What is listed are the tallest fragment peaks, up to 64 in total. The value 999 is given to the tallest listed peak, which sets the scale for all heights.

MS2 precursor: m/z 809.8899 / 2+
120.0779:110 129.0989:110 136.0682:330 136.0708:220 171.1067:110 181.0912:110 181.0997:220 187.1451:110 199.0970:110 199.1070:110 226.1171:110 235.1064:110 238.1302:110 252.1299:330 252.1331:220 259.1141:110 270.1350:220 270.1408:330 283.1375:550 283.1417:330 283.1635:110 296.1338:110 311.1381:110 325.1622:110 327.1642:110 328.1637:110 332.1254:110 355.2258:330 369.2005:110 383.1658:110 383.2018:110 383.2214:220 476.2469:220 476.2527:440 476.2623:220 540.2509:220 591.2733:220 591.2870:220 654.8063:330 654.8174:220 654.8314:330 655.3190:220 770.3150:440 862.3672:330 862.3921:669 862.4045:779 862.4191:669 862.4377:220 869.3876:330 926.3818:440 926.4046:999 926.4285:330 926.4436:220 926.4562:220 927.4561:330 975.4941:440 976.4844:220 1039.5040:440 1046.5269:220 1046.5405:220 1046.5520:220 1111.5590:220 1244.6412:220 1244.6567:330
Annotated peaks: 540.25 -> y4; 770.32 -> y6 +DD; 869.39 -> y7 +V; 926.40 -> y8 +G; 1039.50 -> y9 +L; 654.82 -> y12²⁺ +PTA; 311.14 -> b2 +YF; 476.26 -> y4-CH4SO; 591.29 -> y5-CH4SO; 862.40 -> y8-CH4SO; 975.49 -> y9-CH4SO; 1046.53 -> y10-CH4SO; 283.14 -> a2; 120.08 -> imm. F; 655.32 -> y12²⁺+i
Best candidate: YFPTALGVDDFM[+15.9949]AR
Estimated probability: 0.90
PTMs: oxidation on M12
Formula: C74H107N17O22S
Calculated monoisotopic mass: 1617.7497 Da
Precursor error: +9.6 ppm
Intensity explained: 32%
Bond coverage: 6 of 13
From protein: Low-CO2 inducible protein LCIC (LciC, Q75NZ1)
Residues: 84-97
Precursor neutral mass: 1617.765 Da
Stretches of unproven order: Y1-F2, P3-A5, F11-R14

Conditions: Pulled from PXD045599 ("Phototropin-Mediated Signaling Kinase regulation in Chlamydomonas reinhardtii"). organism=Chlamydomonas reinhardtii. The sample was digested using trypsin. The spectra were recorded on TripleTOF 5600.